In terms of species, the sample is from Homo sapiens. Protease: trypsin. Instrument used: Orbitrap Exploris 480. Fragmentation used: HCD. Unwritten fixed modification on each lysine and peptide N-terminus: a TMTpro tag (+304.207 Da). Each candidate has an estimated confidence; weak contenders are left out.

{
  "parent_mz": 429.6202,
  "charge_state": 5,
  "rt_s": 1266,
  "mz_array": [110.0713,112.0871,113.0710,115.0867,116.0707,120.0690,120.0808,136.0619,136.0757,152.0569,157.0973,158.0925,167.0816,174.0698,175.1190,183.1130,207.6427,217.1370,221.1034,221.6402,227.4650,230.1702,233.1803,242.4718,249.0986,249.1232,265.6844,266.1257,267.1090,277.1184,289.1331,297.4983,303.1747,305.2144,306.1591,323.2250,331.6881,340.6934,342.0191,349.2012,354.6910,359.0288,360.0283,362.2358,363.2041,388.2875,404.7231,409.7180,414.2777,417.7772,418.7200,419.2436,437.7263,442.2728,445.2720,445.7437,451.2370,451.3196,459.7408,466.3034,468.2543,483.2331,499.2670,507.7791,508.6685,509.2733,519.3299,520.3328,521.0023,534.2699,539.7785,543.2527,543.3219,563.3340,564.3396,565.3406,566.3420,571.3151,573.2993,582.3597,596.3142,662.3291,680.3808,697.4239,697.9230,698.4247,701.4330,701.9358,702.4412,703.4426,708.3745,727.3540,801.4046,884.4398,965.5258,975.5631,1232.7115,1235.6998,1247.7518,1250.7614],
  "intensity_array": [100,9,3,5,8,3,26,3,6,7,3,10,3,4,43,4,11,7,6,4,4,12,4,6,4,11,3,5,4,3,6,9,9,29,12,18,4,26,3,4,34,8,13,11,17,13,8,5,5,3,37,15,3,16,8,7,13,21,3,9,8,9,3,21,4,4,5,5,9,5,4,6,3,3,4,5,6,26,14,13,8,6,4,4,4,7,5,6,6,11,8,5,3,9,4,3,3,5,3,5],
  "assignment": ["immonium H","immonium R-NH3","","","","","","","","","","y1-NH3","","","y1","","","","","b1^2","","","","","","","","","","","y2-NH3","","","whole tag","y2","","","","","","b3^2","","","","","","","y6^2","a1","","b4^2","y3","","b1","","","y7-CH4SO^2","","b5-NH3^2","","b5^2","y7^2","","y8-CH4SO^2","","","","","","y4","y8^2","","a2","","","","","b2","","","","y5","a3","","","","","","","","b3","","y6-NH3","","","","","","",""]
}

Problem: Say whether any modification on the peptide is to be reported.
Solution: Reportable modification: yes; oxidation on M8.

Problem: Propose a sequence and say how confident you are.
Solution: HEHQVMLM(ox)RQDLMR, high; HEHQVM(ox)LMRQDLMR, very low

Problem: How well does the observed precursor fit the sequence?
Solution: Expected m/z 429.6227; deviation -5.9 ppm.

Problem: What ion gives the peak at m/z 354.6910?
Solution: m/z 354.6910 is assigned as b3^2, that is, the first 3 residues (HEH), charge 2+.